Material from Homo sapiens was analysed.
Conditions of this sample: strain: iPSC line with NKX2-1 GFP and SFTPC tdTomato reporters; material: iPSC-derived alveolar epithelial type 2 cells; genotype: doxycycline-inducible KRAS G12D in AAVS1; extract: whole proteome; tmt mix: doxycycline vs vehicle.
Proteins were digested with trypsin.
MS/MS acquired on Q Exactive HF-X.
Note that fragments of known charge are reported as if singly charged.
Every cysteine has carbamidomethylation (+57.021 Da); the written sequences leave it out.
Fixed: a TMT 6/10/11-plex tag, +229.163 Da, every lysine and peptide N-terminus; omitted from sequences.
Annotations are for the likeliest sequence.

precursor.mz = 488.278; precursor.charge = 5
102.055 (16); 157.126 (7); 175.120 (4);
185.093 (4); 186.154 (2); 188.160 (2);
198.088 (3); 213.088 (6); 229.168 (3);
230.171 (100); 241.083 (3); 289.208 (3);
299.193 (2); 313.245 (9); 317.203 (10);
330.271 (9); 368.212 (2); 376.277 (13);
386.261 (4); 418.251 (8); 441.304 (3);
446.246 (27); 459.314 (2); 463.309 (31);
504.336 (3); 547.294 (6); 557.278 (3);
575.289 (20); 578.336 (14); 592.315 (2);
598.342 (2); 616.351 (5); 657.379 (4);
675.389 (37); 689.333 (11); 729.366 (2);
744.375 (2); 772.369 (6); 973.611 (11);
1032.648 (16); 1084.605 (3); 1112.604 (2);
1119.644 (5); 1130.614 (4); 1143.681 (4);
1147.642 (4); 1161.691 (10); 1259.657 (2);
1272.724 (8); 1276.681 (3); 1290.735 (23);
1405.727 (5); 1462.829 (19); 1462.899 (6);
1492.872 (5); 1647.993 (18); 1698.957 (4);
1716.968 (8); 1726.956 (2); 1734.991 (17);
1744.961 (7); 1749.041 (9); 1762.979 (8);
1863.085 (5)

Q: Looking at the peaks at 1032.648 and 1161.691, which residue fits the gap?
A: The peaks are 129.043 apart, matching glutamate (E) with residue mass 129.043.

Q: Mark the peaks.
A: 102.055: Imm-E, 185.093: internal-PD-CO, 213.088: internal-PD, 230.171: tag ion, 289.208: a(1), 317.203: b(1), 376.277: y(1), 418.251: a(2), 441.304: internal-TK-H2O, 446.246: b(2), 459.314: internal-TK, 463.309: y(2), 547.294: a(3), 557.278: b(3)-H2O, 575.289: b(3), 578.336: y(3), 598.342: internal-KEE-H2O, 616.351: internal-KEE, 657.379: y(4)-H2O, 675.389: y(4), 689.333: b(4), 772.369: b(5)-H2O, 973.611: internal-KEEK, 1032.648: y(5), 1119.644: a(6), 1130.614: b(6)-NH3, 1143.681: y(6)-H2O, 1147.642: b(6), 1161.691: y(6), 1259.657: b(7)-NH3, 1272.724: y(7)-H2O, 1276.681: b(7), 1290.735: y(7), 1405.727: b(8), 1647.993: y(8), 1734.991: a(9), 1744.961: b(9)-H2O, 1749.041: y(9), 1762.979: b(9), 1863.085: y(10)

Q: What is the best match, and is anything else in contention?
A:
1. SEENTKEEKPDSK (prob. 99%)

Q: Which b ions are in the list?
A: b1, b2, b3, b4, b6, b7, b8 and b9.

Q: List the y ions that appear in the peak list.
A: y1, y2, y3, y4, y5, y6, y7, y8, y9 and y10.

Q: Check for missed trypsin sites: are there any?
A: 1 skipped, after K6.